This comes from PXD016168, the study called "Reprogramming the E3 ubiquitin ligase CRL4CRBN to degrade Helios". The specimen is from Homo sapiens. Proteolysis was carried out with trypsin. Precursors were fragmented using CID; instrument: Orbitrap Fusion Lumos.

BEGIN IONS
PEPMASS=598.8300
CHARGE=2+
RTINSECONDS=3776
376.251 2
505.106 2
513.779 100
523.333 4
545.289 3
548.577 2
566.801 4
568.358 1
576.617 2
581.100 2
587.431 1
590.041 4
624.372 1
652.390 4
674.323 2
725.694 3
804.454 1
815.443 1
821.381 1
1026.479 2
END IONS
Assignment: GIPNYEFK(tmt) (prob. 0.99)
Modifications: a TMT 6/10/11-plex tag on K8
Formula: C54[13C]4H86N11[15N]O15
Precursor mass error: +1.2 ppm
Share of listed intensity explained: 81%
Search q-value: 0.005
Source protein: Ubiquitin recognition factor in ER-associated degradation protein 1 (UFD1, Q92890)
Protein positions: 257-264
Protein's organism: Homo sapiens
Order taken from the database: G1-I2, P3-N4
Annotated peaks:
513.779	y6²⁺
523.333	y2
545.289	b5
652.390	y3
674.323	b6
815.443	y4
821.381	b7